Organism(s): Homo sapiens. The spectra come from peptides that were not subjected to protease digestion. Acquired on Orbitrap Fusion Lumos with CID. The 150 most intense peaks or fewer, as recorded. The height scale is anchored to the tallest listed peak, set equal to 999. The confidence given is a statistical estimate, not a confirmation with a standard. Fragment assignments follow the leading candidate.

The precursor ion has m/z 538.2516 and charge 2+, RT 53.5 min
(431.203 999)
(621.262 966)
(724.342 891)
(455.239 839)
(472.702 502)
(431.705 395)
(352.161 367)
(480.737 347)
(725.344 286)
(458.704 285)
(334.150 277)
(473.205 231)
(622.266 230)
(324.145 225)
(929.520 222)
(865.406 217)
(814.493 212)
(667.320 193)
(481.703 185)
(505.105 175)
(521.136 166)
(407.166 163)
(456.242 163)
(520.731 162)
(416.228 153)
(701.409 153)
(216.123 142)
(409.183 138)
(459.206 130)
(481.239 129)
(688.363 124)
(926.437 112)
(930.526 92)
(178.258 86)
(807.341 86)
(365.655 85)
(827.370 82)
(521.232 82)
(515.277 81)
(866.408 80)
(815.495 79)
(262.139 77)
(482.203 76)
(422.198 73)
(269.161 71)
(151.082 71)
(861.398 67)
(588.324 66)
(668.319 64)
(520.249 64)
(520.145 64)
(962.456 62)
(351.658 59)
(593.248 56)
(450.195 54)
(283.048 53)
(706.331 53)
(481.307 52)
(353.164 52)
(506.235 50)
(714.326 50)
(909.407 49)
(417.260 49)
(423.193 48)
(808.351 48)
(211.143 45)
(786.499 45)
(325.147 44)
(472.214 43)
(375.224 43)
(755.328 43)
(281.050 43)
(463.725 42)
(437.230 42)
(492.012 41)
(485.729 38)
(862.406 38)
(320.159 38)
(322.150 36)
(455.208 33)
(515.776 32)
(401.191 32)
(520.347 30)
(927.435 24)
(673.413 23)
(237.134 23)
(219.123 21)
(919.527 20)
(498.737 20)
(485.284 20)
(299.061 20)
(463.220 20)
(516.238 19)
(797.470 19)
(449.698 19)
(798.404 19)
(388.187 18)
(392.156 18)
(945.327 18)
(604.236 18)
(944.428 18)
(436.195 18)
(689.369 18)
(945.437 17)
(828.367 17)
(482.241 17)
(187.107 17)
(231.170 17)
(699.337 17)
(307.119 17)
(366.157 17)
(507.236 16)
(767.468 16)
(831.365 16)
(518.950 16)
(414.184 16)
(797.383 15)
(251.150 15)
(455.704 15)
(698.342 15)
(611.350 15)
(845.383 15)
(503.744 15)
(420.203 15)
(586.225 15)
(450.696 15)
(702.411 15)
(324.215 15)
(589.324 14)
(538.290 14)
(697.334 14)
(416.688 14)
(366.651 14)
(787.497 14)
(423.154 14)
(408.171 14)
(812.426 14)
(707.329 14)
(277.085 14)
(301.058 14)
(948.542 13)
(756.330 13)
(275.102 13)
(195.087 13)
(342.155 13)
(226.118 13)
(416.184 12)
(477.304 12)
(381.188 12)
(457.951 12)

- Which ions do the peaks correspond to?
  269.161 is y2 +HL; 455.239 is y3 +W; 667.320 is y5 +PD; 724.342 is y6 +G; 861.398 is y7 +H; 431.203 is y7²⁺; 480.737 is y8²⁺ +V; 352.161 is b3 +DVH; 409.183 is b4 +G; 506.235 is b5 +P; 621.262 is b6 +D; 807.341 is b7 +W; 472.702 is b8²⁺ +H; 251.150 is y2-H2O; 437.230 is y3-H2O; 706.331 is y6-H2O; 422.198 is y7-H2O²⁺; 334.150 is b3-H2O; 187.107 is a2; 381.188 is a4; 195.087 is int. HG; 237.134 is int. VH; 324.145 is int. WH; 407.166 is int. HGPD; 325.147 is int. WH iso1; 353.164 is b3 iso1; 408.171 is int. HGPD iso1; 431.705 is y7²⁺ iso1; 456.242 is y3 iso1; 473.205 is b8²⁺ iso1; 481.239 is y8²⁺ iso1; 507.236 is b5 iso1; 622.266 is b6 iso1; 668.319 is y5 iso1; 707.329 is y6-H2O iso1; 725.344 is y6 iso1; 808.351 is b7 iso1; 862.406 is y7 iso1

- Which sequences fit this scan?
  DVHGPDWHL, secure

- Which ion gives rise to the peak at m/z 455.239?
  The m/z 455.239 peak is y3, meaning the last 3 residues (WHL), charge 1+.

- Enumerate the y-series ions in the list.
  y2, y3, y5, y6, y7 and y8.